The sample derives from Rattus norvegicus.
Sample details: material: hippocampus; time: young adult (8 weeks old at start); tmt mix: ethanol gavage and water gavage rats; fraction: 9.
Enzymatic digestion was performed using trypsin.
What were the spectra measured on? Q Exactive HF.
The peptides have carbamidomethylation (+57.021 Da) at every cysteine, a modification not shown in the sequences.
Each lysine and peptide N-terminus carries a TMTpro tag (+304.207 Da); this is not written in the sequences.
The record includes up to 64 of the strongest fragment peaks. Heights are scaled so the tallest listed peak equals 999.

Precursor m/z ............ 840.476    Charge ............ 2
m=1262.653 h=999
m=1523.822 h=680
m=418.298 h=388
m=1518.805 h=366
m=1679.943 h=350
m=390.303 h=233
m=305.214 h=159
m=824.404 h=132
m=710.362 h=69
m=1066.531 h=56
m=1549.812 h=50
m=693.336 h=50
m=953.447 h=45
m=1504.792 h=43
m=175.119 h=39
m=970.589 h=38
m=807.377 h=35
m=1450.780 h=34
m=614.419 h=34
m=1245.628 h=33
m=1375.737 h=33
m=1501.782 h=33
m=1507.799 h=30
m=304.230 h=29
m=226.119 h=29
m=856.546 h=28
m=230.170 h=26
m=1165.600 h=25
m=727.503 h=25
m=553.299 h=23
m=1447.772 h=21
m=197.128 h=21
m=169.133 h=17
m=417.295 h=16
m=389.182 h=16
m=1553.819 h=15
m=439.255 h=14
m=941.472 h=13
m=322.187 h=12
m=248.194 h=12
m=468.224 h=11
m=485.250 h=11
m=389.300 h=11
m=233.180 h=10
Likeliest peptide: IPVIENPQYFR
How sure: very high
PTMs: only the fixed ones
Elemental formula: C73[13C]7H123N17[15N]2O20
Intensity explained: 67%
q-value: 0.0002
Species: Rattus norvegicus
Order not fixed by the main ion series: P7-Q8
Marked peaks:
- y1, 175.119
- y2, 322.187
- y3, 485.250
- y5, 710.362
- y6, 824.404
- y7, 953.447
- y8, 1066.531
- y9, 1165.600
- y10, 1262.653
- b1, 418.298
- b3, 614.419
- b4, 727.503
- b5, 856.546
- b6, 970.589
- y3-NH3, 468.224
- y5-NH3, 693.336
- y6-NH3, 807.377
- y10-NH3, 1245.628
- a1, 390.303
- p, 1679.943
- PV-CO internal, 169.133
- PV internal, 197.128
- PQ internal, 226.119
- PQY internal, 389.182
- PVIE internal, 439.255
- PVIEN internal, 553.299
- intact tag, 305.214